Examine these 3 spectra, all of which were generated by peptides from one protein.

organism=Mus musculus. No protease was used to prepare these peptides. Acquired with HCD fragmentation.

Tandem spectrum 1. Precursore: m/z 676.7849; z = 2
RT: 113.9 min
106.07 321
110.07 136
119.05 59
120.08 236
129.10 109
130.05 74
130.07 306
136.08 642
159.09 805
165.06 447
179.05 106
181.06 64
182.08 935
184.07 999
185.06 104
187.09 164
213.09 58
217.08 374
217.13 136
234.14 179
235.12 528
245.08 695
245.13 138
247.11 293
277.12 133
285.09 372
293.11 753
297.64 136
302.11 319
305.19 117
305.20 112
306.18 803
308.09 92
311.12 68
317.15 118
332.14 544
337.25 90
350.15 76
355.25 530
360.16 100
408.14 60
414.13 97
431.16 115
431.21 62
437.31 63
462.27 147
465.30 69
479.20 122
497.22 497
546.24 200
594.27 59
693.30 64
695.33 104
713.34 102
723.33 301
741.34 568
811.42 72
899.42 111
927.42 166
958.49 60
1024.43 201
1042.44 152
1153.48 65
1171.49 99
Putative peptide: HPDFPFWDEY
Reliability: confident, 99%
Not ruled out: none in contention
Assignments: [(110.07, "Imm-H"), (120.08, "Imm-F"), (136.08, "Imm-Y"), (159.09, "Imm-W"), (182.08, "y1"), (213.09, "int PD"), (217.08, "int DE-CO"), (217.13, "int FP-CO"), (235.12, "b2"), (245.08, "int DE"), (245.13, "int FP"), (293.11, "y2-H2O"), (297.64, "b5^2"), (302.11, "int WD"), (311.12, "y2"), (332.14, "b3-H2O"), (350.15, "b3"), (360.16, "int PDF"), (408.14, "y3-H2O"), (431.16, "int WDE"), (431.21, "int PFW"), (479.20, "b4-H2O"), (497.22, "b4"), (546.24, "int PFWD"), (594.27, "b5"), (713.34, "a6"), (723.33, "b6-H2O"), (741.34, "b6"), (899.42, "a7"), (927.42, "b7"), (1024.43, "b8-H2O"), (1042.44, "b8"), (1153.48, "b9-H2O"), (1171.49, "b9")]

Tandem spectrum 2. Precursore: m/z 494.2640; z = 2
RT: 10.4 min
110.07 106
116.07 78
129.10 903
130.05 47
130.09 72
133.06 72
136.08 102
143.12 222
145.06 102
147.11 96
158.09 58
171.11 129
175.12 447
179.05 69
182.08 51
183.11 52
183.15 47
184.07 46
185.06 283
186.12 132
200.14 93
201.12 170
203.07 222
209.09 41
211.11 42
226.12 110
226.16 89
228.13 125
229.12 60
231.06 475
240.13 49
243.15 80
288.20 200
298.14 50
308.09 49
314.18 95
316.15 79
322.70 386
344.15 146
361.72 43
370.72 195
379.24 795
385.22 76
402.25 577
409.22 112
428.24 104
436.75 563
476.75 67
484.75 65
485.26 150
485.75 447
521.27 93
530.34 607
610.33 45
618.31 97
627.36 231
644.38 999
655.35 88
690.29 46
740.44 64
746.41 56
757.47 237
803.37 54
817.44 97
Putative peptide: DDLNKNIR
Reliability: confident, 99%
Not ruled out: none in contention
Assignments: [(158.09, "y1-NH3"), (175.12, "y1"), (200.14, "int LN-CO"), (201.12, "int DL-CO"), (203.07, "a2"), (228.13, "int LN"), (229.12, "int DL"), (231.06, "b2"), (243.15, "int NK"), (288.20, "y2"), (314.18, "y5-NH3^2"), (316.15, "a3"), (322.70, "y5^2"), (344.15, "b3"), (370.72, "y6-NH3^2"), (379.24, "y6^2"), (385.22, "y3-NH3"), (402.25, "y3"), (428.24, "y7-NH3^2"), (436.75, "y7^2"), (485.26, "precursor-H2O^2"), (485.75, "precursor-NH3^2"), (530.34, "y4"), (627.36, "y5-NH3"), (644.38, "y5"), (740.44, "y6-NH3"), (757.47, "y6")]

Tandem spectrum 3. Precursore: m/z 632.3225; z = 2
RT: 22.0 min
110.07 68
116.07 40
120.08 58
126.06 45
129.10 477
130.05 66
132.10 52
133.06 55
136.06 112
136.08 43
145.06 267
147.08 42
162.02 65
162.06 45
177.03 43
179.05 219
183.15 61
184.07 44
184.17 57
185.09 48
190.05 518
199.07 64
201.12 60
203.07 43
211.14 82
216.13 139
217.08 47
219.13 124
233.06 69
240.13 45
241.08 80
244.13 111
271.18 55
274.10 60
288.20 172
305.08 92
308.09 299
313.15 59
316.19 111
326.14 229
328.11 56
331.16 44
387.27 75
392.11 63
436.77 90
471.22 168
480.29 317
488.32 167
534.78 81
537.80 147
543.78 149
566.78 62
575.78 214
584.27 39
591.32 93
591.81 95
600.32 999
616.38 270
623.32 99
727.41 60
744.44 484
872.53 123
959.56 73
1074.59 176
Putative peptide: [Acetyl]-M[Oxidation]DSKQQTVRL
Reliability: confident, 99%
Not ruled out: none in contention
Assignments: [(132.10, "y1"), (162.06, "a1"), (190.05, "b1"), (241.08, "b2-CH4SO"), (271.18, "y2-NH3"), (288.20, "y2"), (305.08, "b2"), (313.15, "int DSK-H2O"), (328.11, "b3-CH4SO"), (331.16, "int DSK"), (387.27, "y3"), (392.11, "b3"), (436.77, "y7^2"), (480.29, "y8^2"), (488.32, "y4"), (537.80, "y9^2"), (566.78, "b9^2"), (584.27, "b5-CH4SO"), (600.32, "precursor-CH4SO^2"), (616.38, "y5"), (623.32, "precursor-H2O^2"), (727.41, "y6-NH3"), (744.44, "y6"), (872.53, "y7"), (959.56, "y8"), (1074.59, "y9")]

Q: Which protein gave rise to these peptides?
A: Estradiol 17 beta-dehydrogenase 5 (Akr1c6, P70694).

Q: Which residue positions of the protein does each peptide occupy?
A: MDSKQQTVRL (1-10), DDLNKNIR (297-304), HPDFPFWDEY (314-323).

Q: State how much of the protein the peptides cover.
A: Residues covered: 28; residues in the protein: 323; coverage: 9%.